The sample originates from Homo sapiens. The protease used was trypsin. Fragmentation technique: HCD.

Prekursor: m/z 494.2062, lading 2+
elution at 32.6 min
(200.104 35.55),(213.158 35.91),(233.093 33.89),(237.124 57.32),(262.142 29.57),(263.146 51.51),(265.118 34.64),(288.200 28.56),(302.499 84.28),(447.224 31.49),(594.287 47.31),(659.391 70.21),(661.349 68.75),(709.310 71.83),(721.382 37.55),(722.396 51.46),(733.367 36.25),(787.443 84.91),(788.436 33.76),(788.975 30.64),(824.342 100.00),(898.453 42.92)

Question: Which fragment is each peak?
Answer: {"262.142": "y2", "447.224": "y4", "594.287": "y5", "709.310": "y6", "824.342": "y7"}

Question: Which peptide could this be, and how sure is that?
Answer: YDDFNADK 99%

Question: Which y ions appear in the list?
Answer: y2, y4, y5, y6 and y7.

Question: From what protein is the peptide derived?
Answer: Follistatin-related protein 5 (FSTL5, Q8N475), residues 224 to 231.

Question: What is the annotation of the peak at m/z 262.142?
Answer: The signal at m/z 262.142 is annotated y2: the last 2 residues (DK), charge 1+.